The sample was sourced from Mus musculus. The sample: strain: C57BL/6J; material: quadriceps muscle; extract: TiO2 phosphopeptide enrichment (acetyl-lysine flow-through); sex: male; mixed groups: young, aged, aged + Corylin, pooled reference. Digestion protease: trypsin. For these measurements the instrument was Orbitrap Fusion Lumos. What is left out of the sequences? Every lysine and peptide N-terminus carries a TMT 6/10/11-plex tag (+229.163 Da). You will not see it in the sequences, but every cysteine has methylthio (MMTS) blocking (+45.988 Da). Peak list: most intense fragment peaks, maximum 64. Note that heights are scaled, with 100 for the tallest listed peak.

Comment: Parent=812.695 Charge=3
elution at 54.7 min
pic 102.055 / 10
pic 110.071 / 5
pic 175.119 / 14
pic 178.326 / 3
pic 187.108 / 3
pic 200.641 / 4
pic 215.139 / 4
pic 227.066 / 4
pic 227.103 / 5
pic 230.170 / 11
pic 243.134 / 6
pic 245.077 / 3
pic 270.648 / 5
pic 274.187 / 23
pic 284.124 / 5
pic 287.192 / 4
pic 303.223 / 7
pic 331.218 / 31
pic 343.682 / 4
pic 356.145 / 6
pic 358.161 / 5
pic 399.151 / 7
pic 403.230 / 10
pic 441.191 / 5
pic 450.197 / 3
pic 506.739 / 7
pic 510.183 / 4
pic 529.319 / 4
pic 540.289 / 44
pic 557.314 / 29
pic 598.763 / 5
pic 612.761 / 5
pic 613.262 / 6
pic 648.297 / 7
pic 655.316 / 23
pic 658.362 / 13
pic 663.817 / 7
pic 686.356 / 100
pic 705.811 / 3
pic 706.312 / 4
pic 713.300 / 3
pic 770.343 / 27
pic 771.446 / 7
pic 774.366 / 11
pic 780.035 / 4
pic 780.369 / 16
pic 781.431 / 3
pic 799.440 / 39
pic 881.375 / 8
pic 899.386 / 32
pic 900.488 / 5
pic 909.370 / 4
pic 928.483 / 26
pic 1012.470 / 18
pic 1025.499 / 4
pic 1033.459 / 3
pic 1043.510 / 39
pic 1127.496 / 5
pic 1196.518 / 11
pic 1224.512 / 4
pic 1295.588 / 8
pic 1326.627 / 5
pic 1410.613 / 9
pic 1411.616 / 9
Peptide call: TPEELEDVS(+79.97)DLEDDHEVR
How sure: confident, 99%
Chemical formula: C95[13C]4H156N24[15N]O44P
Share of listed intensity explained: 88%
Backbone bonds with an ion: 15 of 17
Source protein: Catenin alpha-3 (Ctnna3, Q65CL1)
Observed mass: 2435.063 Da
Residues the ladder does not order: P2-E3, V8-S9
Fragment ions:
pic 102.055 / 10 = immonium E
pic 110.071 / 5 = immonium H
pic 175.119 / 14 = y1
pic 178.326 / 3 = none
pic 187.108 / 3 = none
pic 200.641 / 4 = none
pic 215.139 / 4 = int. EL-CO
pic 227.066 / 4 = int. ED-H2O
pic 227.103 / 5 = int. PE
pic 230.170 / 11 = whole tag
pic 243.134 / 6 = int. EL
pic 245.077 / 3 = int. ED
pic 270.648 / 5 = y4++
pic 274.187 / 23 = y2
pic 284.124 / 5 = none
pic 287.192 / 4 = none
pic 303.223 / 7 = a1
pic 331.218 / 31 = b1
pic 343.682 / 4 = none
pic 356.145 / 6 = int. PEE
pic 358.161 / 5 = int. LED
pic 399.151 / 7 = none
pic 403.230 / 10 = y3
pic 441.191 / 5 = y7-H2O++
pic 450.197 / 3 = y7++
pic 506.739 / 7 = y8++
pic 510.183 / 4 = none
pic 529.319 / 4 = a3
pic 540.289 / 44 = y4
pic 557.314 / 29 = b3
pic 598.763 / 5 = y10-H3PO4++
pic 612.761 / 5 = none
pic 613.262 / 6 = none
pic 648.297 / 7 = y11-H3PO4++
pic 655.316 / 23 = y5
pic 658.362 / 13 = a4
pic 663.817 / 7 = none
pic 686.356 / 100 = b4
pic 705.811 / 3 = y12-H3PO4++
pic 706.312 / 4 = y12-H3PO4++ isotope
pic 713.300 / 3 = int. PEELED
pic 770.343 / 27 = y6
pic 771.446 / 7 = a5
pic 774.366 / 11 = none
pic 780.035 / 4 = precursor-H3PO4+++
pic 780.369 / 16 = none
pic 781.431 / 3 = b5-H2O
pic 799.440 / 39 = b5
pic 881.375 / 8 = y7-H2O
pic 899.386 / 32 = y7
pic 900.488 / 5 = a6
pic 909.370 / 4 = none
pic 928.483 / 26 = b6
pic 1012.470 / 18 = y8
pic 1025.499 / 4 = b7-H2O
pic 1033.459 / 3 = none
pic 1043.510 / 39 = b7
pic 1127.496 / 5 = y9
pic 1196.518 / 11 = y10-H3PO4
pic 1224.512 / 4 = none
pic 1295.588 / 8 = y11-H3PO4
pic 1326.627 / 5 = b10-H3PO4
pic 1410.613 / 9 = y12-H3PO4
pic 1411.616 / 9 = y12-H3PO4 isotope